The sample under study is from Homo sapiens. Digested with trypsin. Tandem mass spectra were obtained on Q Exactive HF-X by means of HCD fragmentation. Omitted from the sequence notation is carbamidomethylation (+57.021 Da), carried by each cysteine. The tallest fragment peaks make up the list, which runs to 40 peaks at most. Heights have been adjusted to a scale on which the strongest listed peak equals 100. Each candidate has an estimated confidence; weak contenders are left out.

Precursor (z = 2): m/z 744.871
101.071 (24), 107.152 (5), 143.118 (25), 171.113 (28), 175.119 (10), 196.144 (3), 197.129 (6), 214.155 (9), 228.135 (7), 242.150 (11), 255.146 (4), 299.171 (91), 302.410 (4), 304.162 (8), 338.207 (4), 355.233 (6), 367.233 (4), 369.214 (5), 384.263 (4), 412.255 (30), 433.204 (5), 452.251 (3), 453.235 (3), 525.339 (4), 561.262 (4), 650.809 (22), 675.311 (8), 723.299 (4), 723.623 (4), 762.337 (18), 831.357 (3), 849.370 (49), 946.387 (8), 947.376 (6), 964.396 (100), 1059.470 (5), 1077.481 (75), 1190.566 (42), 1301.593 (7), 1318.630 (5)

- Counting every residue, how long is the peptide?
  Its length is 13 residues.

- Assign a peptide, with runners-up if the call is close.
  #1 AVQLLDSSNQEER (0.99)

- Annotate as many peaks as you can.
  101.071: Imm-Q | 143.118: a2 | 171.113: b2 | 175.119: y1 | 214.155: int. QL-28 | 228.135: int. VQ | 242.150: int. QL | 299.171: b3 | 304.162: y2 | 355.233: int. QLL | 384.263: a4 | 412.255: b4 | 433.204: y3 | 525.339: b5 | 561.262: y4 | 650.809: y11-18^2 | 675.311: y5 | 762.337: y6 | 831.357: y7-18 | 849.370: y7 | 946.387: y8-18 | 947.376: y8-17 | 964.396: y8 | 1059.470: y9-18 | 1077.481: y9 | 1190.566: y10 | 1301.593: y11-17 | 1318.630: y11

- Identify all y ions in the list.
  y1, y2, y3, y4, y5, y6, y7, y8, y9, y10 and y11.

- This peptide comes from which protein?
  Inter-alpha-trypsin inhibitor heavy chain H4 (ITIH4, Q14624), residues 359 to 371.

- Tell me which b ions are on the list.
  b2, b3, b4 and b5.

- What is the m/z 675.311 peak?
  The ion y5 gives the peak at m/z 675.311; it corresponds to the last 5 residues (NQEER), charge 1+.